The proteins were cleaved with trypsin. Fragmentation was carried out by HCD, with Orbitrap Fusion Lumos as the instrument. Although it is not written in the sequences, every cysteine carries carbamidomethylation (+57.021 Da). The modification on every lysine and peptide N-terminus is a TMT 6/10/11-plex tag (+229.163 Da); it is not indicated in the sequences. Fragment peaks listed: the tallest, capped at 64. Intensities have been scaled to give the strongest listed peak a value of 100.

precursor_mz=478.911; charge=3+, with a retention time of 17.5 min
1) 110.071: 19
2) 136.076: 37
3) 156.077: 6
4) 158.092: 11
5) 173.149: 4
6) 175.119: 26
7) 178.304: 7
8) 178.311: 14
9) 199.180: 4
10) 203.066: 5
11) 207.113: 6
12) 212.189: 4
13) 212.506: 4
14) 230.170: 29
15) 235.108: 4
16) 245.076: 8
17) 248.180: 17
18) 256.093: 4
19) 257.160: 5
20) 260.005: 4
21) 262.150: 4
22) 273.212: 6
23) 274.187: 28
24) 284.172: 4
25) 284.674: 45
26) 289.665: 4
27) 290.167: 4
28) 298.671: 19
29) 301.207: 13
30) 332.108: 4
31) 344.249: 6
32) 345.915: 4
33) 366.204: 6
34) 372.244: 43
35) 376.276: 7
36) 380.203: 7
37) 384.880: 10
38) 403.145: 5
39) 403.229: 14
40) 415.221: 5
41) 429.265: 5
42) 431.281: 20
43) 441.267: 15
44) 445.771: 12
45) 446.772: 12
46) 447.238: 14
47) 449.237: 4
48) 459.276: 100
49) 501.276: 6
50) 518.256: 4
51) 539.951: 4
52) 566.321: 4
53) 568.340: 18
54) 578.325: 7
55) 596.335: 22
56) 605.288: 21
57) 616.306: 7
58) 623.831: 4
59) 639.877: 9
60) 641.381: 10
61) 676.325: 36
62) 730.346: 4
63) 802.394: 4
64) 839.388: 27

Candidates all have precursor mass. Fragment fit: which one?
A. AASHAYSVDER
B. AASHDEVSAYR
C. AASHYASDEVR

C fits best. Match counts for b and y ions: 9 for A, 7 for B and 13 for C.

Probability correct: 99%
Identified fragments: 110.071 Imm-H | 136.076 Imm-Y | 158.092 y1-17 | 175.119 y1 | 203.066 internal-SD | 207.113 internal-YA-28 | 230.170 whole tag | 235.108 internal-YA | 245.076 internal-DE | 257.160 y2-17 | 273.212 a1 | 274.187 y2 | 289.665 b4-18^2 | 298.671 b4^2 | 301.207 b1 | 332.108 internal-SDE | 344.249 a2 | 372.244 b2 | 380.203 b5^2 | 403.145 internal-ASDE | 403.229 y3 | 431.281 a3 | 441.267 b3-18 | 459.276 b3 | 518.256 y4 | 568.340 a4 | 578.325 b4-18 | 596.335 b4 | 605.288 y5 | 676.325 y6 | 839.388 y7